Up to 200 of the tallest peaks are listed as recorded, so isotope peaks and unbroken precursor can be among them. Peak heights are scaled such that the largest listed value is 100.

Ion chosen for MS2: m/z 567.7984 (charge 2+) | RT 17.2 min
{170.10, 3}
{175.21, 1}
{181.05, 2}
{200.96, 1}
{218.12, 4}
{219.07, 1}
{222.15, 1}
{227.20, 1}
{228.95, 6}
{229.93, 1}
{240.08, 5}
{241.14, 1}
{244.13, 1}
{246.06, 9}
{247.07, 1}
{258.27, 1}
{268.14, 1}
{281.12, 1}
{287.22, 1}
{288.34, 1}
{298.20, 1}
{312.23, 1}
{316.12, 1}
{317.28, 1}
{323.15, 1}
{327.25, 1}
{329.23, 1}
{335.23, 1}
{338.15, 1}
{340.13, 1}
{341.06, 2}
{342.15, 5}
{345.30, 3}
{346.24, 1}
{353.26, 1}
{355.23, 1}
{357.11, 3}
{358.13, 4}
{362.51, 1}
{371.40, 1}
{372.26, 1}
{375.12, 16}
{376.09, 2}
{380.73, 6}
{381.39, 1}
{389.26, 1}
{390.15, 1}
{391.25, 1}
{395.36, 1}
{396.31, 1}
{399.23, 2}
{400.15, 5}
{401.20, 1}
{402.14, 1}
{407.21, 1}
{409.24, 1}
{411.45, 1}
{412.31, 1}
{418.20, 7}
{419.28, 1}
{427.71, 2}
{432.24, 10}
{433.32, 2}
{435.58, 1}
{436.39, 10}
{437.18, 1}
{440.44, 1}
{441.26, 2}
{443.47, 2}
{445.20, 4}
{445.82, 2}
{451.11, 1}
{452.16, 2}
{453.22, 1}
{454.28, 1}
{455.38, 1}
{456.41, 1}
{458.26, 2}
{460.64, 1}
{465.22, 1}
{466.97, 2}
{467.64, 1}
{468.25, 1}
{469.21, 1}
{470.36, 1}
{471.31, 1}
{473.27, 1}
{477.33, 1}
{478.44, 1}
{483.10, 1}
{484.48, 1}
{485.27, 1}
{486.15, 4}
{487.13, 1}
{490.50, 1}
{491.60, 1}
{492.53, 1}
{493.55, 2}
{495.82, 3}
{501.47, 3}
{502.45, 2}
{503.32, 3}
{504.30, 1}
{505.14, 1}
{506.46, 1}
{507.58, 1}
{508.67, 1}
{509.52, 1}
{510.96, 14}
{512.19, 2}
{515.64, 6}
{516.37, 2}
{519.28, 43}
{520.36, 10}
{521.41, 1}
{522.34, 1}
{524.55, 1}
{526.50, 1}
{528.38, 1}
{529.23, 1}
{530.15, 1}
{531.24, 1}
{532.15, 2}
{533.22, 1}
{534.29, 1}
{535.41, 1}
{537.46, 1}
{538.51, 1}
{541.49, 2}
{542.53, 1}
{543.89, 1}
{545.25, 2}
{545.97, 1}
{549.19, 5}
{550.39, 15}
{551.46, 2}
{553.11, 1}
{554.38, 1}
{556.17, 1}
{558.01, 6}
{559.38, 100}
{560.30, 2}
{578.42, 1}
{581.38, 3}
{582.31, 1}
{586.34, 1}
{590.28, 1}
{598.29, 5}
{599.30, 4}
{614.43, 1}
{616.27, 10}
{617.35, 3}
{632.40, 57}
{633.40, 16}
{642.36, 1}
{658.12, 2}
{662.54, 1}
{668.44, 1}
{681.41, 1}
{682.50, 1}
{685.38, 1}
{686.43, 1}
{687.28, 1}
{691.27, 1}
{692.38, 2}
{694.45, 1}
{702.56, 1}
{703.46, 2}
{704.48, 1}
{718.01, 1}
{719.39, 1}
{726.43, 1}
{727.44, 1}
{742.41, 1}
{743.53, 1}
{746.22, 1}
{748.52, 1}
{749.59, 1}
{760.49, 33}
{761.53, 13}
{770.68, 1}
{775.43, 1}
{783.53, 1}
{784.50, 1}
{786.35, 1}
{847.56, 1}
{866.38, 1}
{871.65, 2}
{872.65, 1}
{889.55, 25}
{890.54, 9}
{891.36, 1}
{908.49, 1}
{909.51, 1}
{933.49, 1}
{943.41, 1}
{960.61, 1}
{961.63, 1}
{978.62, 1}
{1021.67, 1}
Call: NMEKLSSGLR
Match probability: 0.99
Could also be: none in contention
Molecular formula: C46H83N15O16S
Precursor error: -3.6 ppm
Share of listed intensity explained: 51%
Cleavages seen: 7 of 9
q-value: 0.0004
Order not fixed by the main ion series: G8-R10
What each peak is: y6+ at 632.40, y5+ at 519.28, y7+ at 760.49, y8+ at 889.55, y6+ iso1 at 633.40, b3+ at 375.12, y9++ at 510.96, y7+ iso1 at 761.53, y8-H2O++ at 436.39, y5+ iso1 at 520.36, y4+ at 432.24, b5+ at 616.27, y8+ iso1 at 890.54, b2+ at 246.06, b2-NH3+ at 228.95, y7++ at 380.73, b5-H2O+ at 598.29, y8++ at 445.20, b3-NH3+ at 358.13, a2+ at 218.12, b4-NH3+ at 486.15, y3+ at 345.30, b3-H2O+ at 357.11, b5+ iso1 at 617.35, b4+ at 503.32, b6+ at 703.46, b3+ iso1 at 376.09, y4+ iso1 at 433.32, b4-NH3+ iso1 at 487.13, b4+ iso1 at 504.30

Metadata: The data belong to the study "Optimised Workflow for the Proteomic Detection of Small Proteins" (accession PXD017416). Sample organism: Bacillus subtilis subsp. subtilis str. 168. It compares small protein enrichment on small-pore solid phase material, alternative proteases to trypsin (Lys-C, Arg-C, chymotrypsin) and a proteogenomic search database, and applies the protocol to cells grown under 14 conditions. Sample conditions: strain: 168 trp+; material: cells (intracellular proteins); extract: Arg-C digest; method: LTQ Orbitrap Elite, CID. Proteins were digested with trypsin. MS2 fragmentation method: CID. The fragment scans are low resolution (about ±0.5 m/z).